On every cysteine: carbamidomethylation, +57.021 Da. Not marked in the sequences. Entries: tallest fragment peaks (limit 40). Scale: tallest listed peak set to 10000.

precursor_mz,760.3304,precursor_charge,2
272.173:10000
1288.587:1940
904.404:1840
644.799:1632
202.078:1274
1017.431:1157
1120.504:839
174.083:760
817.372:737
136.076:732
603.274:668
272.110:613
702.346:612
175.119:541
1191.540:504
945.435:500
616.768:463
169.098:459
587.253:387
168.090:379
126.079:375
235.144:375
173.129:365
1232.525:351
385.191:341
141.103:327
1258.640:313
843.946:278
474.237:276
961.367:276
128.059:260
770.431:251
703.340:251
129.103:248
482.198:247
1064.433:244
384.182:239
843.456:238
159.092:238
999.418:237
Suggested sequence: [Carbamyl]-MPACLSDVESDPR
Assignment confidence: very high
Runners-up: none
Modifications: carbamylation on the N-terminus; Elemental formula: C60H98N18O24S2; Theoretical neutral mass: 1518.6443 Da; Precursor mass error: +1.3 ppm; Matched intensity: 51%; Cleavages seen: 8 of 12; Precursor neutral mass: 1518.646 Da; Residues whose order the peaks leave open: M1-P2, A3-L5, S10-D11
Assignments:
* 272.173 = y2
* 904.404 = y8
* 817.372 = y7
* 603.274 = y5
* 272.110 = b2
* 702.346 = y6
* 175.119 = y1
* 169.098 = int PA
* 141.103 = int PA-CO
* 474.237 = y4

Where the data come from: This one is from Homo sapiens. Fragmented by HCD.